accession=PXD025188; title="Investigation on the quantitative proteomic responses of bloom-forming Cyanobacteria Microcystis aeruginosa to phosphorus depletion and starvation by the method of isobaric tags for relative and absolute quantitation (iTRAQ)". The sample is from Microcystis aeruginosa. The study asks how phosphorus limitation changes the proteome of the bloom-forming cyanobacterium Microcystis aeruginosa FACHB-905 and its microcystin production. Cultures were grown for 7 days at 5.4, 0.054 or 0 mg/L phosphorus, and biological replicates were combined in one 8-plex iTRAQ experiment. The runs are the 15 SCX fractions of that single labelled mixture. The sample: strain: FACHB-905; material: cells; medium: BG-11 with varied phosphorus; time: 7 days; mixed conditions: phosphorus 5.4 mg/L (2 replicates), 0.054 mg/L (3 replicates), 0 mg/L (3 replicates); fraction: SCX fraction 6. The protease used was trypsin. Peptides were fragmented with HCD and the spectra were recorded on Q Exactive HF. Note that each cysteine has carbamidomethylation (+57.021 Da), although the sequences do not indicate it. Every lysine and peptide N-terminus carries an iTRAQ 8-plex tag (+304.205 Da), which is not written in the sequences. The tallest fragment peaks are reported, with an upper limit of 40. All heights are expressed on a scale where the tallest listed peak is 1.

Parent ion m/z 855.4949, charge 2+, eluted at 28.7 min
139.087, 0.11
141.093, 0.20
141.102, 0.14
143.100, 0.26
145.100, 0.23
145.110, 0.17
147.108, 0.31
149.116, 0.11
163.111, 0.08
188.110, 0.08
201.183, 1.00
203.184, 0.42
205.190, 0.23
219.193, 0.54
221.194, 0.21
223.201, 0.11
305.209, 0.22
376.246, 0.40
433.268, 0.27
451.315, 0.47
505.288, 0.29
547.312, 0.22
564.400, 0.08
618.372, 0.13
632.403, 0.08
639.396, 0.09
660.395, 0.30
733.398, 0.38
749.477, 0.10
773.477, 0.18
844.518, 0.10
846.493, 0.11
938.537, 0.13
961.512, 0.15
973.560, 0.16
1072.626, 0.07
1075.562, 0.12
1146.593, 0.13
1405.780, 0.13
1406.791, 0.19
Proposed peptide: AELDIDNALK [secure]
Theoretical neutral mass: 1708.9821 Da | Mass error: -4.0 ppm | Share of listed intensity explained: 30% | Cleavages seen: 9 of 9 | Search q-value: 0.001 | Protein: histidinol dehydrogenase (hisD, B0JFW3) | Position in protein: 22-31 | Organism: Microcystis aeruginosa | Observed mass: 1708.975 Da | Order not fixed by the main ion series: none
Assignments: {"451.315": "y1", "564.400": "y2", "749.477": "y4", "376.246": "b1", "505.288": "b2", "618.372": "b3", "733.398": "b4", "846.493": "b5", "961.512": "b6", "1075.562": "b7", "1146.593": "b8", "305.209": "whole tag"}